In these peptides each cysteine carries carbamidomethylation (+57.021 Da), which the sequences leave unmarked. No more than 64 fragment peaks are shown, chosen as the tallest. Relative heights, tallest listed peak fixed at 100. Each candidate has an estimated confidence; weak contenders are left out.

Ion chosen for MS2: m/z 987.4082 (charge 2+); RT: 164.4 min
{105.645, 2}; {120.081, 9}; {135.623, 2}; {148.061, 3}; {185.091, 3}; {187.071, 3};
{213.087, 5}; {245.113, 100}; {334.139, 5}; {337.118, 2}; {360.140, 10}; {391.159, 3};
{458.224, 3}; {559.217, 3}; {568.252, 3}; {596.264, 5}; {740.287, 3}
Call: DPDSESGYLDFPAGFMPE
Chance of being right: 0.55
Next best: something else, 0.45
Interpreted peaks:
  120.08 Imm-F
  148.06 y1
  185.09 a2
  213.09 b2
  245.11 y2

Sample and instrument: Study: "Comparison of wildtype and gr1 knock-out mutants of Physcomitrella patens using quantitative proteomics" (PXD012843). Sampled organism(s): Physcomitrium patens. Conditions of this sample: material: protonema; treatment: high light; time: 1 h; mixed genotypes: wild type background (plastid roGFP2 sensor line) and gr1 knockout. enzyme=trypsin. Setup: Q Exactive, HCD.